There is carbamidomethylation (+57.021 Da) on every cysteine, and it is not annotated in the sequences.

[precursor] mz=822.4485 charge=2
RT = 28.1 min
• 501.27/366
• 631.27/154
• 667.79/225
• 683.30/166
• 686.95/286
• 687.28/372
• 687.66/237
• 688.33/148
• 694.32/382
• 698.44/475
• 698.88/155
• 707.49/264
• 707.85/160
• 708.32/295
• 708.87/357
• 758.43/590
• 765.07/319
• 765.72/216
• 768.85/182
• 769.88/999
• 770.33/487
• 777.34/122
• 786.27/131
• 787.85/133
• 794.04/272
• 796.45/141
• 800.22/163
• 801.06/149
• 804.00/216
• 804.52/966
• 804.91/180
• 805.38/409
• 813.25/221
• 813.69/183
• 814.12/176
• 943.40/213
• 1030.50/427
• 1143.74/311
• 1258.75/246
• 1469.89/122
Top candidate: TFHDLSGKQVEVKR
Certainty: 99%
Calculated mass: 1642.8791 Da
Intensity explained: 25%
Measured neutral mass: 1642.882 Da
Ions assigned: 1030.50 y9 | 1143.74 y10 +L | 1258.75 y11 +D | 698.44 y12 2+ +H | 501.27 b4 | 1469.89 b13 | 683.30 b6-H2O | 758.43 b7 or y6 | 813.69 p-H2O 2+

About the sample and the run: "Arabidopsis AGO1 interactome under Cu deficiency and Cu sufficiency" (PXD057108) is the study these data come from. Material from Arabidopsis thaliana was analysed. The study searches for proteins interacting with ARGONAUTE 1 (AGO1) in Arabidopsis seedlings grown under copper deficiency or copper sufficiency. Twin-Strep-tagged AGO1 complexes from independent transgenic lines were affinity purified and identified by tandem MS, with a TST-GFP line as a control for nonspecific binding. Recorded for this sample: strain: Col-0; material: seedlings; time: 12 days growth; extract: Strep-Tactin affinity purification of TST-AGO1 complexes. Digestion enzyme: trypsin. These are CID spectra acquired on Orbitrap Fusion. Fragment tolerance: 0.5 m/z.